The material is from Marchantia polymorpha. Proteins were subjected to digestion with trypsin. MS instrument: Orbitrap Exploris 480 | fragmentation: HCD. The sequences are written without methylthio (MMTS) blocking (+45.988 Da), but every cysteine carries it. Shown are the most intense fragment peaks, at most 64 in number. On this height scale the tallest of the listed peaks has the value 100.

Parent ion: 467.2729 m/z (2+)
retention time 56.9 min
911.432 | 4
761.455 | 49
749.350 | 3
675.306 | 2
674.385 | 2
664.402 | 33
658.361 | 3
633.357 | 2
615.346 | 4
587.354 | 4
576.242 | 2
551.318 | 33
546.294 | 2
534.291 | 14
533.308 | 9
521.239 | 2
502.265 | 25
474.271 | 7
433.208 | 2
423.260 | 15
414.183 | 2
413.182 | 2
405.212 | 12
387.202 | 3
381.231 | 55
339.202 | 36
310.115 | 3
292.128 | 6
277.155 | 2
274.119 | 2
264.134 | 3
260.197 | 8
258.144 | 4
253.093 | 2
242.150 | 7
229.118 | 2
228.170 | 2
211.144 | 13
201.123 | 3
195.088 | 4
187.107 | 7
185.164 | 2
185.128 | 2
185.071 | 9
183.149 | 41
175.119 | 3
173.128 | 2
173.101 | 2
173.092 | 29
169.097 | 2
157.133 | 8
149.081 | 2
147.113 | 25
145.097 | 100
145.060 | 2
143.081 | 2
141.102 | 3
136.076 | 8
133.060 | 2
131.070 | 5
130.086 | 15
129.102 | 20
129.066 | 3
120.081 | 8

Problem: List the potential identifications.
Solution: {"TAPIQYLK": "99%"}

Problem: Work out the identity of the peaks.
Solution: y1-H2O = 129.10, y1-NH3 = 130.09, imm. Y = 136.08, internal-AP-CO = 141.10, a2 = 145.10, y1 = 147.11, internal-AP = 169.10, b2 = 173.09, internal-PI-CO = 183.15, internal-PI = 211.14, a3 = 242.15, y2 = 260.20, internal-QY-CO = 264.13, internal-YL = 277.16, internal-QY = 292.13, internal-PIQ = 339.20, y6 2+ = 381.23, internal-IQY = 405.21, y3 = 423.26, internal-PIQY = 502.27, y4-H2O = 533.31, y4-NH3 = 534.29, y4 = 551.32, internal-PIQYL = 615.35, y5 = 664.40, y6 = 761.46

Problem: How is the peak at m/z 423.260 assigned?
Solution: m/z 423.260 corresponds to y3, i.e. the last 3 residues (YLK), charge 1+.